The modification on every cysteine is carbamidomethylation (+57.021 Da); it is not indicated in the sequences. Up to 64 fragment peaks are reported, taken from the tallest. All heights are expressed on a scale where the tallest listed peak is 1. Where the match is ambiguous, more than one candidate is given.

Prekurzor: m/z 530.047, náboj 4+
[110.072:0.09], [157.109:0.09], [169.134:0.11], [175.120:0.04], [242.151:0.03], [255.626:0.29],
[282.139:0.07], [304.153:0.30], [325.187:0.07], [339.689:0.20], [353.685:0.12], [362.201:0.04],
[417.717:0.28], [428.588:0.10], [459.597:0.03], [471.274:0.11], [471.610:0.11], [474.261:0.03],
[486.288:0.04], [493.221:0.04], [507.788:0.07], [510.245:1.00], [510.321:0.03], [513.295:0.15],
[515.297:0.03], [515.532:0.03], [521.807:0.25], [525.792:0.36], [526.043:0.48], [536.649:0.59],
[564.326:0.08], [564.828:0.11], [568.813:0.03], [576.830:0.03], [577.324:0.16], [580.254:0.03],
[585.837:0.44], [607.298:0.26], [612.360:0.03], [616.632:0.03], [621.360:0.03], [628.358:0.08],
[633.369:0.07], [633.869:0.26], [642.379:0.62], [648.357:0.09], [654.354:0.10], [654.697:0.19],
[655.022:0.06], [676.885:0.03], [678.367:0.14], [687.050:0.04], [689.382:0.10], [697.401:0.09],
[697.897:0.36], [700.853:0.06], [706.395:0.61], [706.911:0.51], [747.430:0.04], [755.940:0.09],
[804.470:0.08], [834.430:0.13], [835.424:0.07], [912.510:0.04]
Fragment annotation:
| m/z | ion |
|---|---|
| 175.120 | y1 +R |
| 486.288 | y8++ |
| 521.807 | y9++ +A |
| 585.837 | y10++ +Q |
| 642.379 | y11++ +L |
| 428.588 | y11+++ |
| 471.274 | y12+++ +Q |
| 755.940 | y13++ +V |
| 804.470 | y14++ +P |
| 536.649 | y14+++ |
| 912.510 | y16++ +TD |
| 654.354 | y17+++ +H |
| 510.245 | b4 |
| 255.626 | b4++ |
| 607.298 | b5 +P |
| 304.153 | b5++ |
| 353.685 | b6++ +V |
| 834.430 | b7 +Q |
| 417.717 | b7++ |
| 474.261 | b8++ +L |
| 648.357 | b17+++ |
| 157.109 | y1-H2O |
| 513.295 | y9-NH3++ |
| 577.324 | y10-NH3++ |
| 633.869 | y11-NH3++ |
| 697.897 | y12-NH3++ |
| 747.430 | y13-NH3++ |
| 493.221 | b4-NH3 |
| 525.792 | parent-NH3++++ |
| 706.395 | parent+++ |
| 242.151 | internal QL |
| 325.187 | internal PVQ |
| 110.072 | immonium H |
| 471.610 | y12+++ isotope |
| 526.043 | parent-NH3++++ isotope |
Peptide: RHTDPVQLQAAGRVRWAR, 99%
Mods: none | Molecular formula: C91H149N35O24 | Matched intensity: 76% | Backbone bonds with an ion: 10 of 17 | Source protein: GRB2-related adapter protein 2 (GRAP2, O75791) | Species: Homo sapiens | Neutral mass: 2116.159 Da | Order not shown by the fragments: T3-D4, A11-A17

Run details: Derived from Homo sapiens. Digestion: trypsin. The fragments were produced by HCD.